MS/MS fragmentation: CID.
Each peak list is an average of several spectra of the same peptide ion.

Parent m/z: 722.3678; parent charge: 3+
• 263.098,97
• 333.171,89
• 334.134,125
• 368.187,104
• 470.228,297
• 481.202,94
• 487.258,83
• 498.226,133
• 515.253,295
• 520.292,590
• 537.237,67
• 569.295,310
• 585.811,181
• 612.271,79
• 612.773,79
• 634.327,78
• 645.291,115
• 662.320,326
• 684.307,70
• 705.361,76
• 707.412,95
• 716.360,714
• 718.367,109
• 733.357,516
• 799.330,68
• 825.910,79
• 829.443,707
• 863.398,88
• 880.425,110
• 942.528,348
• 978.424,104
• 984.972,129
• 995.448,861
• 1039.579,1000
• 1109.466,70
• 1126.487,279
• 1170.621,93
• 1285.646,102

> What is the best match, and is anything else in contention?
PVGNFFAFDMPLLFVHGEK
Reliability: 99%

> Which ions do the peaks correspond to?
263.098 int(FD) | 333.171 y3 | 334.134 int(AFD) | 368.187 b4 | 470.228 y4 | 481.202 int(FAFD) | 487.258 a5 | 498.226 b5-17 | 515.253 b5 | 520.292 y9^2+ | 569.295 y5 | 585.811 y10^2+ | 634.327 a6 | 645.291 b6-17 | 662.320 b6 | 705.361 a7 | 707.412 int(PLLFVH) | 716.360 y6 | 733.357 b7 | 825.910 y14^2+ | 829.443 y7 | 863.398 b8-17 | 880.425 b8 | 942.528 y8 | 978.424 b9-17 | 984.972 y17^2+ | 995.448 b9 | 1039.579 y9 | 1109.466 b10-17 | 1126.487 b10 | 1170.621 y10 | 1285.646 y11

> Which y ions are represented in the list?
y3, y4, y5, y6, y7, y8, y9, y10, y11, y14 and y17.